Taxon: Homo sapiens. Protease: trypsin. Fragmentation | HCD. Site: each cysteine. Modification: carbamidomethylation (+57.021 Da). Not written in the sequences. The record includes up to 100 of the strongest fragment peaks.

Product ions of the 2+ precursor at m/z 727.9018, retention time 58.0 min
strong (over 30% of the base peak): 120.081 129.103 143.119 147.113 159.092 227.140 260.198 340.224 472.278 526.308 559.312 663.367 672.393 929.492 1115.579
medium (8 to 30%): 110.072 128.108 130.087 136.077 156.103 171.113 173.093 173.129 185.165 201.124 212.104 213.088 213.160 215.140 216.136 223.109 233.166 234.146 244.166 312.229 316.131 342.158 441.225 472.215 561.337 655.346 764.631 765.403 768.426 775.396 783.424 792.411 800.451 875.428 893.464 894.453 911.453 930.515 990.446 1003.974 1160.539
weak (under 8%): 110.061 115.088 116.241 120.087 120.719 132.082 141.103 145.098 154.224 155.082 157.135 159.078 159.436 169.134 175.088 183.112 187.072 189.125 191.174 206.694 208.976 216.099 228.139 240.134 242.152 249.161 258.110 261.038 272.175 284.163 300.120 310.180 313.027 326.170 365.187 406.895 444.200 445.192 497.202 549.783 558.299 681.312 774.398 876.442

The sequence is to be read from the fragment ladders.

Precursor at m/z 727.9018 and 2+, hence neutral mass 1453.789 Da.

The y-ion series, read from the C-terminus, with a start of 19.018 (water plus a proton):
y1 147.113: +128.095 = K
y2 260.198: +113.085 = L/I
y4 472.278: +212.080 = perhaps D + P (order unknown)
y5 559.312: +87.034 = S
y6 672.393: +113.081 = L/I
y7 800.451: +128.058 = Q
y8 929.492: +129.041 = E
y9 1115.579: +186.087 = W
Spacing between the final y ion and MH+: 339.22 = an unassigned stretch

In the b series, reading runs from the N-terminus and begins at a proton (1.007):
b1 156.103: +155.096 = L/I with the terminal +42.01
b2 227.140: +71.037 = A
b3 340.224: +113.084 = L/I
b4 526.308: +186.084 = W
b5 655.346: +129.038 = E

So far the sequence reads (ac)-LALWEQLS[gap 212.080]LK, with masses in place of the unread parts. L = Leu or Ile.

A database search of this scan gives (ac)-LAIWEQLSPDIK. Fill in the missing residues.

Gap 212.080 -> PD (212.080)
The whole peptide comes to 1453.782 Da, against 1453.789 measured.

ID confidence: 99%
What each peak is: 472.278 [y4], 1115.579 [y9], 227.140 [b2], 559.312 [y5], 340.224 [b3], 147.113 [y1], 260.198 [y2], 159.092 [W immonium], 526.308 [b4], 129.103 [y1-H2O], 929.492 [y8], 672.393 [y6], 201.124 [internal LS], 800.451 [y7], 173.129 [internal LS-CO], 655.346 [b5], 128.108 [a1], 312.229 [a3], 316.131 [internal WE], 783.424 [y7-NH3], 765.403 [b6-H2O], 130.087 [y1-NH3], 213.088 [internal PD], 156.103 [b1], 549.783 [y9-NH3^2+], 326.170 [internal PDI], 242.152 [internal QL], 258.110 [internal EQ], 300.120 [internal SPD], 183.112 [internal LS-H2O], 558.299 [y9^2+]